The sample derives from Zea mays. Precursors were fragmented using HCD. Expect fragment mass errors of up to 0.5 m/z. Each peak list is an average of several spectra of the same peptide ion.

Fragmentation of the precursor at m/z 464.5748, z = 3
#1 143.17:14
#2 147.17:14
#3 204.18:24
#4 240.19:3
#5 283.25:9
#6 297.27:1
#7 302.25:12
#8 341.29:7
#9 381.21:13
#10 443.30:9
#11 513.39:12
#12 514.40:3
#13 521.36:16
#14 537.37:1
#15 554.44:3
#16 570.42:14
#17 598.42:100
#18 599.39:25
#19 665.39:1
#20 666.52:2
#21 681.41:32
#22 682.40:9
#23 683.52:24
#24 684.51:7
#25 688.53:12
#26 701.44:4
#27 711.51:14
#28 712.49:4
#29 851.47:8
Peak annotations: 147.17 = y1, 204.18 = y2, 521.36 = y5, 681.41 = y6, 341.29 = y6^2, 851.47 = y8, 598.42 = b6, 711.51 = b7, 283.25 = y3-H2O, 513.39 = a5, 570.42 = a6, 683.52 = a7, 599.39 = b6 M+1, 682.40 = y6 M+1, 712.49 = b7 M+1
First choice: RGDIVGIC(cam)GYPGK
Chance of being right: 99%
Modified residues: carbamidomethylation on C8; Share of listed intensity explained: 78%; Order taken from the database: R1-V5, G9-P11